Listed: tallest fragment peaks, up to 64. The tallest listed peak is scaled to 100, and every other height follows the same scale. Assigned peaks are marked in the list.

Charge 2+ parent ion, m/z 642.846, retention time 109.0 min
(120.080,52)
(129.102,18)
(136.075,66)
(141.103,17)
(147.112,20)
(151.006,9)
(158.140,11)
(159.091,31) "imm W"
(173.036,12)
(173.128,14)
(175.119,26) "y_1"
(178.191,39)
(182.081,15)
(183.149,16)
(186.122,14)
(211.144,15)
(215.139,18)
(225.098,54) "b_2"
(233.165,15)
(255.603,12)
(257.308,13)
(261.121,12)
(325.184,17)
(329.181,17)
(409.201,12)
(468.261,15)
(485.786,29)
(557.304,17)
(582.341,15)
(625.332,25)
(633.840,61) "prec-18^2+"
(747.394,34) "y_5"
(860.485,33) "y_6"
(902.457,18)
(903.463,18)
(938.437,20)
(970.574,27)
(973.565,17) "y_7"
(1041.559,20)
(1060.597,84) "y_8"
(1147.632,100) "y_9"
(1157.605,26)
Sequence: HSSLLC(+57.02)LLWR
P(correct): 99%
Intensity explained: 40%
Bonds covered: 6 of 9
Protein: Retinol dehydrogenase 12 (RDH12, Q96NR8)
Protein positions: 240-249
Protein's organism: Homo sapiens
Measured neutral mass: 1283.677 Da
Order not fixed by the main ion series: C6-W9

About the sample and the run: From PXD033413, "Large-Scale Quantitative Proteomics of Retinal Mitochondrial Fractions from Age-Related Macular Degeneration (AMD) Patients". The sample was prepared from Homo sapiens. Conditions of this sample: material: retinal pigment epithelium, organelle-enriched fraction; clinical group: early AMD (Minnesota Grading System stage 2). Protease used: trypsin. Mass spectrometer: Orbitrap Fusion Lumos.